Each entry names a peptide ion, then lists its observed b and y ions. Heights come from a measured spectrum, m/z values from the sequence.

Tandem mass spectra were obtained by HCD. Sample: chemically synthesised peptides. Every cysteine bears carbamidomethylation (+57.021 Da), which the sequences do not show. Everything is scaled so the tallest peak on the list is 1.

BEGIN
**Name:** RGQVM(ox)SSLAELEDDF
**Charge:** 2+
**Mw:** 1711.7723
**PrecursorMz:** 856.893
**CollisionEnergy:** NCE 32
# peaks
- (166.09 0.341) [y1]
- (281.11 0.256) [y2]
- (342.19 0.046) [b3]
- (381.68 0.041) [b7²⁺]
- (396.14 0.070) [y3]
- (438.22 0.090) [b8²⁺]
- (441.26 0.101) [b4]
- (473.74 0.255) [b9²⁺]
- (525.18 0.061) [y4]
- (538.26 0.132) [b10²⁺]
- (588.29 0.157) [b5]
- (594.81 0.018) [b11²⁺]
- (638.27 0.061) [y5]
- (659.33 0.010) [b12²⁺]
- (675.32 0.063) [b6]
- (762.36 0.201) [b7]
- (875.44 0.426) [b8]
- (946.48 0.504) [b9]
- (1075.52 1.000) [b10]
- (1188.60 0.221) [b11]
- (1317.65 0.125) [b12]
- (1432.67 0.045) [b13]
- (1547.70 0.031) [b14]
END

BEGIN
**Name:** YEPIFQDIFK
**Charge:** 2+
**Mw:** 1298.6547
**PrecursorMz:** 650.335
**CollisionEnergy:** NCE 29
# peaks
- (147.11 0.048) [y1]
- (293.11 0.302) [b2]
- (294.18 0.072) [y2]
- (390.17 0.023) [b3]
- (407.27 0.052) [y3]
- (455.76 0.006) [y7²⁺]
- (503.25 0.005) [b4]
- (504.28 1.000) [y8²⁺]
- (522.29 0.066) [y4]
- (650.35 0.097) [y5]
- (797.42 0.704) [y6]
- (910.50 0.172) [y7]
- (1007.56 0.742) [y8]
- (1136.60 0.004) [y9]
END

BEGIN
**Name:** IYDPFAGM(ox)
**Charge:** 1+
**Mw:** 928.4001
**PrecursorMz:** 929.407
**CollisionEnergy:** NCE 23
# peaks
- (166.05 0.005) [y1]
- (223.07 0.009) [y2]
- (277.15 0.002) [b2]
- (294.11 0.041) [y3]
- (392.18 0.031) [b3]
- (441.18 0.024) [y4]
- (489.23 0.022) [b4]
- (538.23 1.000) [y5]
- (636.30 0.148) [b5]
- (653.26 0.388) [y6]
- (707.34 0.536) [b6]
- (764.36 0.216) [b7]
- (816.32 0.024) [y7]
END

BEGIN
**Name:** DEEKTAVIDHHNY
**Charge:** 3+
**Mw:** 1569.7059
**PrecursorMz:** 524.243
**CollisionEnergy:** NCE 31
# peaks
- (182.08 0.478) [y1]
- (245.08 0.928) [b2]
- (285.62 0.277) [y4²⁺]
- (296.12 0.356) [y2]
- (302.13 0.016) [b5²⁺]
- (337.65 0.088) [b6²⁺]
- (343.14 0.236) [y5²⁺]
- (374.12 0.234) [b3]
- (387.19 0.070) [b7²⁺]
- (399.68 0.576) [y6²⁺]
- (433.18 0.860) [y3]
- (449.21 0.182) [y7²⁺]
- (484.73 0.083) [y8²⁺]
- (502.21 0.160) [b4]
- (535.26 0.243) [y9²⁺]
- (569.77 0.081) [b10²⁺]
- (570.24 0.686) [y4]
- (599.30 0.248) [y10²⁺]
- (603.26 0.232) [b5]
- (638.30 0.392) [b11²⁺]
- (663.83 0.368) [y11²⁺]
- (674.30 1.000) [b6]
- (685.27 0.964) [y5]
- (695.32 0.264) [b12²⁺]
- (728.35 0.070) [y12²⁺]
- (773.37 0.692) [b7]
- (798.35 0.655) [y6]
- (886.45 0.060) [b8]
- (897.42 0.118) [y7]
- (968.46 0.067) [y8]
- (1001.48 0.088) [b9]
- (1069.51 0.099) [y9]
- (1138.54 0.154) [b10]
END

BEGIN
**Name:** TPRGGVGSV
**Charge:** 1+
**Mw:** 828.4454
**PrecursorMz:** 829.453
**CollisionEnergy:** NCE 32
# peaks
- (199.11 0.079) [b2]
- (355.21 0.615) [b3]
- (412.23 0.135) [b4]
- (631.35 1.000) [y7]
- (712.37 0.354) [b8]
- (728.40 0.541) [y8]
END

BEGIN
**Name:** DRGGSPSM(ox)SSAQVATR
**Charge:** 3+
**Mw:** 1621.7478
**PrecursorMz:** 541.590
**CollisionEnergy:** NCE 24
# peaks
- (175.12 0.093) [y1]
- (276.17 0.125) [y2]
- (285.64 0.105) [b6²⁺]
- (287.67 0.065) [y5²⁺]
- (323.19 0.085) [y6²⁺]
- (329.15 0.086) [b7²⁺]
- (347.20 0.646) [y3]
- (402.67 0.274) [b8²⁺]
- (410.22 0.167) [y8²⁺]
- (446.18 0.310) [b9²⁺]
- (446.27 0.467) [y4]
- (473.21 0.677) [b5]
- (483.74 0.150) [y9²⁺]
- (489.70 0.141) [b10²⁺]
- (525.22 0.146) [b11²⁺]
- (527.25 0.094) [y10²⁺]
- (574.33 0.839) [y5]
- (575.78 0.244) [y11²⁺]
- (589.25 0.107) [b12²⁺]
- (638.78 0.197) [b13²⁺]
- (645.37 0.843) [y6]
- (657.30 0.473) [b7]
- (732.40 0.495) [y7]
- (804.33 0.238) [b8]
- (819.43 1.000) [y8]
- (891.36 0.095) [b9]
- (1049.43 0.110) [b11]
END

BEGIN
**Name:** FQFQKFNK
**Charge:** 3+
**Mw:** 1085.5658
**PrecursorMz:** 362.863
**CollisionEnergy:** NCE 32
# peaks
- (147.11 0.801) [y1]
- (261.16 0.895) [y2]
- (268.66 0.028) [y4²⁺]
- (276.13 0.921) [b2]
- (332.69 0.043) [y5²⁺]
- (340.18 0.096) [b5²⁺]
- (406.23 0.145) [y6²⁺]
- (408.22 1.000) [y3]
- (423.20 0.059) [b3]
- (536.32 0.550) [y4]
- (664.38 0.187) [y5]
- (811.45 0.068) [y6]
END

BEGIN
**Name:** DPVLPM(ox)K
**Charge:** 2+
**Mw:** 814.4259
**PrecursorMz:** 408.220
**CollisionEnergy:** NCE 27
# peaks
- (147.11 0.032) [y1]
- (213.09 0.208) [b2]
- (294.15 0.100) [y2]
- (302.18 0.002) [y5²⁺]
- (312.16 0.264) [b3]
- (350.71 0.392) [y6²⁺]
- (391.20 1.000) [y3]
- (425.24 0.056) [b4]
- (504.29 0.450) [y4]
- (522.29 0.005) [b5]
- (603.35 0.265) [y5]
- (700.41 0.016) [y6]
END

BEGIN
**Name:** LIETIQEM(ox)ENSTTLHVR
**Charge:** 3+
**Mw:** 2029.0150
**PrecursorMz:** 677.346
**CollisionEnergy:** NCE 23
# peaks
- (175.12 0.043) [y1]
- (227.18 0.418) [b2]
- (274.19 0.024) [y2]
- (356.22 0.101) [b3]
- (411.25 0.062) [y3]
- (457.27 0.080) [b4]
- (524.33 0.023) [y4]
- (570.35 0.028) [b5]
- (602.29 0.127) [y10²⁺]
- (625.38 0.053) [y5]
- (666.81 0.108) [y11²⁺]
- (726.43 0.038) [y6]
- (730.84 0.260) [y12²⁺]
- (787.39 0.155) [y13²⁺]
- (837.91 0.688) [y14²⁺]
- (902.43 1.000) [y15²⁺]
- (958.97 0.081) [y16²⁺]
END

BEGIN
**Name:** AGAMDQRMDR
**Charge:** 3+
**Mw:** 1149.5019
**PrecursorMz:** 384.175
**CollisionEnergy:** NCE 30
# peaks
- (129.07 0.157) [b2]
- (175.12 0.314) [y1]
- (200.10 0.055) [b3]
- (290.15 0.018) [y2]
- (353.18 0.824) [y5²⁺]
- (410.69 0.102) [y6²⁺]
- (421.19 0.051) [y3]
- (476.21 0.278) [y7²⁺]
- (511.73 0.375) [y8²⁺]
- (540.24 1.000) [y9²⁺]
END

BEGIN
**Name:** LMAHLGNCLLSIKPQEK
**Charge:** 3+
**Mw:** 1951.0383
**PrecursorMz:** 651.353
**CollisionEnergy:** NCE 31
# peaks
- (147.11 0.501) [y1]
- (245.13 0.162) [b2]
- (276.16 0.156) [y2]
- (404.21 0.095) [y3]
- (415.24 0.202) [y7²⁺]
- (449.21 0.346) [b8²⁺]
- (453.23 0.182) [b4]
- (471.78 0.126) [y8²⁺]
- (501.27 1.000) [y4]
- (566.31 0.315) [b5]
- (623.33 0.131) [b6]
- (629.36 0.413) [y5]
- (693.87 0.340) [y12²⁺]
- (737.38 0.173) [b7]
- (742.45 0.203) [y6]
- (750.42 0.312) [y13²⁺]
- (818.95 0.272) [y14²⁺]
- (829.48 0.723) [y7]
- (854.46 0.354) [y15²⁺]
- (897.41 0.451) [b8]
- (903.47 0.119) [b16²⁺]
- (942.56 0.532) [y8]
- (1010.49 0.271) [b9]
END

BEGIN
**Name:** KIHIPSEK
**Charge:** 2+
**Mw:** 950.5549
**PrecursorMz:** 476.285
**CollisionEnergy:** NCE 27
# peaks
- (147.11 0.020) [y1]
- (242.19 0.044) [b2]
- (355.70 0.009) [y6²⁺]
- (412.24 0.009) [y7²⁺]
- (710.38 0.128) [y6]
- (805.46 0.012) [b7]
- (823.47 1.000) [y7]
END